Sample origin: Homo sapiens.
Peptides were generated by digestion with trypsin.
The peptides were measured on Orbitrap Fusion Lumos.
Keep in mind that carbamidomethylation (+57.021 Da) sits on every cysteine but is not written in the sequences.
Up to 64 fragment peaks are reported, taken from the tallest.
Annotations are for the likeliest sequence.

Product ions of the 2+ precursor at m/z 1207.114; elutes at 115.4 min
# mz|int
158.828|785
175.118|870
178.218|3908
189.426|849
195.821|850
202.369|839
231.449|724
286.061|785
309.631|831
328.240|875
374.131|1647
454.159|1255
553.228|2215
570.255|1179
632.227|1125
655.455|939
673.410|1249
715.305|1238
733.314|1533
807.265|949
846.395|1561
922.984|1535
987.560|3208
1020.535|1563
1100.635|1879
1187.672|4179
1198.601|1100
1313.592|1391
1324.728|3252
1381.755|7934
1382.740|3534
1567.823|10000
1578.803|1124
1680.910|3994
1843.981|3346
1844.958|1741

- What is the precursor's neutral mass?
  2412.213 Da, obtained as 2 × (m/z − 1.00728).

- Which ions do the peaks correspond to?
  - 175.118: y1
- 374.131: b4
- 454.159: b5-NH3
- 553.228: b6-NH3
- 570.255: b6
- 673.410: y6
- 715.305: b7-H2O
- 733.314: b7
- 846.395: b8
- 987.560: y10
- 1020.535: y19^2+
- 1100.635: y11
- 1187.672: y12
- 1198.601: precursor-NH3^2+
- 1313.592: b12
- 1324.728: y13
- 1381.755: y14
- 1567.823: y15
- 1680.910: y16
- 1843.981: y17

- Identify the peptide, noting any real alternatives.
  SGDNPVYIWGHSLGTGVATNLVR
ID confidence: 99%

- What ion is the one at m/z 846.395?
  Peak m/z 846.395 -> b8: the first 8 residues (SGDNPVYI), charge 1+.

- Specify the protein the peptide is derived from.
  Lysophosphatidylserine lipase ABHD12 (ABHD12, Q8N2K0), residues 235 to 257.

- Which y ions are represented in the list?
  y1, y6, y10, y11, y12, y13, y14, y15, y16, y17 and y19.